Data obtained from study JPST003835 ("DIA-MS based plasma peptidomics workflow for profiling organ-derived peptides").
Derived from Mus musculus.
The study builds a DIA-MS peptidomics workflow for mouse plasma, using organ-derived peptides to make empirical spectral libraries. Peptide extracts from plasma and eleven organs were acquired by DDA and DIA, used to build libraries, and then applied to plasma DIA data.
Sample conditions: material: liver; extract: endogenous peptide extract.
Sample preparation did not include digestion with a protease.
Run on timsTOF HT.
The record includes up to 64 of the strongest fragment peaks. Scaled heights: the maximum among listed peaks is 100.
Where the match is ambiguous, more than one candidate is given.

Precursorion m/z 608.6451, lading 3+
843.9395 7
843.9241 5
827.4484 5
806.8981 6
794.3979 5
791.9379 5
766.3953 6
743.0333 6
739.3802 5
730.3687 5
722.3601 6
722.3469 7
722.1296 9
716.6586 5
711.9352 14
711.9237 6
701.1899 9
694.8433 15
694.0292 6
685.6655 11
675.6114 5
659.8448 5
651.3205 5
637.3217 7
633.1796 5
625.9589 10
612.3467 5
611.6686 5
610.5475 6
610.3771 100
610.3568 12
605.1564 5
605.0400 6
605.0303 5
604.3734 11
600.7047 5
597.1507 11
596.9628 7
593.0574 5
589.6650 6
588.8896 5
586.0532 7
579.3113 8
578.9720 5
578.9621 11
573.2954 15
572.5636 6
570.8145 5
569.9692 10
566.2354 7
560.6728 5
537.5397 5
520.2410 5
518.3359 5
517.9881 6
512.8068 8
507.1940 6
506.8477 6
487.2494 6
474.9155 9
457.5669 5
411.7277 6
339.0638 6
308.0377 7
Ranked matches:
  HGLGNRVSVMSYSAKFA | 90%
Elemental formula: C80H126N24O23S
Precursor mass error: -0.7 ppm
Cleavages seen: 5 of 16
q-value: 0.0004
Organism: Mus musculus
Order taken from the database: G2-Y12, F16-A17
Assignments:
843.9395 7 <y16++>
843.9241 5 <?>
827.4484 5 <?>
806.8981 6 <y15-NH3++>
794.3979 5 <b15++>
791.9379 5 <?>
766.3953 6 <?>
743.0333 6 <?>
739.3802 5 <?>
730.3687 5 <b14++>
722.3601 6 <?>
722.3469 7 <?>
722.1296 9 <?>
716.6586 5 <?>
711.9352 14 <?>
711.9237 6 <?>
701.1899 9 <?>
694.8433 15 <b13++>
694.0292 6 <?>
685.6655 11 <?>
675.6114 5 <?>
659.8448 5 <?>
651.3205 5 <b12++>
637.3217 7 <?>
633.1796 5 <?>
625.9589 10 <?>
612.3467 5 <?>
611.6686 5 <?>
610.5475 6 <?>
610.3771 100 <?>
610.3568 12 <?>
605.1564 5 <?>
605.0400 6 <?>
605.0303 5 <?>
604.3734 11 <?>
600.7047 5 <?>
597.1507 11 <?>
596.9628 7 <?>
593.0574 5 <?>
589.6650 6 <?>
588.8896 5 <?>
586.0532 7 <?>
579.3113 8 <?>
578.9720 5 <?>
578.9621 11 <?>
573.2954 15 <?>
572.5636 6 <?>
570.8145 5 <?>
569.9692 10 <?>
566.2354 7 <?>
560.6728 5 <?>
537.5397 5 <?>
520.2410 5 <?>
518.3359 5 <?>
517.9881 6 <?>
512.8068 8 <?>
507.1940 6 <?>
506.8477 6 <?>
487.2494 6 <?>
474.9155 9 <?>
457.5669 5 <?>
411.7277 6 <?>
339.0638 6 <?>
308.0377 7 <?>